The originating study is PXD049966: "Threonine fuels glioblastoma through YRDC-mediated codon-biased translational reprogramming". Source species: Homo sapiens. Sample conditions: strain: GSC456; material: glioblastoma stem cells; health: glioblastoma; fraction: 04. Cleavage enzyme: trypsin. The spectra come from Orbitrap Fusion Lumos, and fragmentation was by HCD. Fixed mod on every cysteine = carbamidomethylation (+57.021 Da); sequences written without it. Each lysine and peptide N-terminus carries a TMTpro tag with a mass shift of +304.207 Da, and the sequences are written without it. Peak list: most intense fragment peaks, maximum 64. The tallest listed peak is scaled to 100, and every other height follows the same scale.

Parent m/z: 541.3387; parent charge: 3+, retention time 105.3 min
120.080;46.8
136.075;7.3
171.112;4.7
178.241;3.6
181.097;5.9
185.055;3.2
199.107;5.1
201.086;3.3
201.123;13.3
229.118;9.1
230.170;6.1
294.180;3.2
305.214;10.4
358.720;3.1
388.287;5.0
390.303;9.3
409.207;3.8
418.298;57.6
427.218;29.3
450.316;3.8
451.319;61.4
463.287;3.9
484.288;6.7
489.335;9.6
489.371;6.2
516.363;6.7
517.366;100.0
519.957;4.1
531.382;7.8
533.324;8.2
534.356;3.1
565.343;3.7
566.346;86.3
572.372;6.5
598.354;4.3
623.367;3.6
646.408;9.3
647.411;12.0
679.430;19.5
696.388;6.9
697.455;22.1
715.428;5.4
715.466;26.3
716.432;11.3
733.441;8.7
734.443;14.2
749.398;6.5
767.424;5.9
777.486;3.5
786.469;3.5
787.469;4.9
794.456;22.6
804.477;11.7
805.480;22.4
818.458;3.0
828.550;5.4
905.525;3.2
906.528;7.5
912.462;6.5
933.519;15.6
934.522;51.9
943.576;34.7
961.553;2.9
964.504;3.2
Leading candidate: LVPTLDLDK [99%]
Theoretical neutral mass: 1620.9948 Da | Precursor error: -0.3 ppm | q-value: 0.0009 | From protein: Ubiquitin-like modifier-activating enzyme ATG7 (ATG7, O95352) | Residues: 344-352 | Taxon: Homo sapiens | Precursor neutral mass: 1620.994 Da | Order taken from the database: P3-T4
Fragment assignments:
  451.319 y1
  566.346 y2
  679.430 y3
  794.456 y4
  418.298 b1
  517.366 b2
  715.466 b4
  828.550 b5
  943.576 b6
  697.455 b4-H2O
  390.303 a1
  489.371 a2
  171.112 internal-PT-CO
  181.097 internal-PT-H2O
  199.107 internal-PT
  201.123 internal-LD-CO
  229.118 internal-LD
  427.218 internal-PTLD
  305.214 whole tag